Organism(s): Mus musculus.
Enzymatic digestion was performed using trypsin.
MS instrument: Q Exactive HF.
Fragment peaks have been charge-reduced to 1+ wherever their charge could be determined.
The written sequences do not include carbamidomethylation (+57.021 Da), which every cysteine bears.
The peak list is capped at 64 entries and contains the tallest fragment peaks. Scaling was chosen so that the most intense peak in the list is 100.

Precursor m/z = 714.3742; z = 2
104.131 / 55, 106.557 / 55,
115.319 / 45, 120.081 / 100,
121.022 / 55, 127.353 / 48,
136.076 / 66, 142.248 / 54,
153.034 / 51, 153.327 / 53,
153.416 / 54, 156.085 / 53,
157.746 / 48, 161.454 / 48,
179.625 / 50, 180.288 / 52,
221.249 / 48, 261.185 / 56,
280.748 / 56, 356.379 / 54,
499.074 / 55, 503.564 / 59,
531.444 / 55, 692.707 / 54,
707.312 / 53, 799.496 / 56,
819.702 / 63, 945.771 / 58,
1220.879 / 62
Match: ASEITYAEVKFK[Acetyl] 35% / ASEITYAEVK[Acetyl]FK 20%
Precursor neutral mass: 1426.734 Da
Ions assigned under the best match:
104.131 / 55 ?, 106.557 / 55 ?,
115.319 / 45 ?, 120.081 / 100 immonium F,
121.022 / 55 ?, 127.353 / 48 ?,
136.076 / 66 immonium Y, 142.248 / 54 ?,
153.034 / 51 ?, 153.327 / 53 ?,
153.416 / 54 ?, 156.085 / 53 ?,
157.746 / 48 ?, 161.454 / 48 ?,
179.625 / 50 ?, 180.288 / 52 ?,
221.249 / 48 ?, 261.185 / 56 ?,
280.748 / 56 ?, 356.379 / 54 ?,
499.074 / 55 ?, 503.564 / 59 ?,
531.444 / 55 ?, 692.707 / 54 ?,
707.312 / 53 ?, 799.496 / 56 ?,
819.702 / 63 ?, 945.771 / 58 ?,
1220.879 / 62 ?